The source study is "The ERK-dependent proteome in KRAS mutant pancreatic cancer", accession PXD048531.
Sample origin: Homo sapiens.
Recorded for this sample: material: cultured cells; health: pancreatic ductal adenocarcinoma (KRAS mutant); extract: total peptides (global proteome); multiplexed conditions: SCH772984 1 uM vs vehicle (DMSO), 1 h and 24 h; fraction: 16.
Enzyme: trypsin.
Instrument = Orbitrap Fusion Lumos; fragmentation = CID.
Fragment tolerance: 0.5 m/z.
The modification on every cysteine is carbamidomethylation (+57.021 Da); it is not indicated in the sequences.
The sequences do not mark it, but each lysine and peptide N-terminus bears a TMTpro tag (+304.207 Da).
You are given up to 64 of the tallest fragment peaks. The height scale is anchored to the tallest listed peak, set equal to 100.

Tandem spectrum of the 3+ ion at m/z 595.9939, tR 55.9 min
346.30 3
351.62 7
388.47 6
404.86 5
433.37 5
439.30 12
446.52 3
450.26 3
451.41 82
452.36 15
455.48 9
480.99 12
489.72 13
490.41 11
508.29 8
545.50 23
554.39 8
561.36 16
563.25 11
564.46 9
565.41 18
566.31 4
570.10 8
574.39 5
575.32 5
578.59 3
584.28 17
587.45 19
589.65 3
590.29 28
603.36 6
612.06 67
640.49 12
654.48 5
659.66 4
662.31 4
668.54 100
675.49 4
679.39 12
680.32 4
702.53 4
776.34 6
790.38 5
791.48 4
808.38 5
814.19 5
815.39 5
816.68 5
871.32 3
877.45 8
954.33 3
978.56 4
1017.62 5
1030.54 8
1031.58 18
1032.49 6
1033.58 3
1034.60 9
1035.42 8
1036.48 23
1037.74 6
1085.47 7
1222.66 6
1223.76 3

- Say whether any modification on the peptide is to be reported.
  No modification to report.

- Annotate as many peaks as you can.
  y1 +K (451.41), y3 +DL (679.39), y4 +E (808.38), y5^2+ +T (455.48), b5 (877.45), b5^2+ (439.30), b6 +T (978.56), b6^2+ (489.72), b7^2+ +E (554.39), b8 +D (1222.66), b8^2+ (612.06), b9^2+ +L (668.54), b6-H2O^2+ (480.99), b7-H2O^2+ (545.50), a2 (565.41), prec-H2O^3+ (590.29), y1 iso1 (452.36), y3 iso1 (680.32), b8 iso1 (1223.76)

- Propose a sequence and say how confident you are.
  QCGNLTEDLK
Probability: 0.99

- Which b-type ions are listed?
  b5, b6, b7, b8 and b9.

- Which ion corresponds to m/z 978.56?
  m/z 978.56 = b6; the first 6 residues (QCGNLT), charge 1+.

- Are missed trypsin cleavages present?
  Count: 0.

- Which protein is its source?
  Kinesin-like protein KIF11 (KIF11, P52732), residues 703 to 712.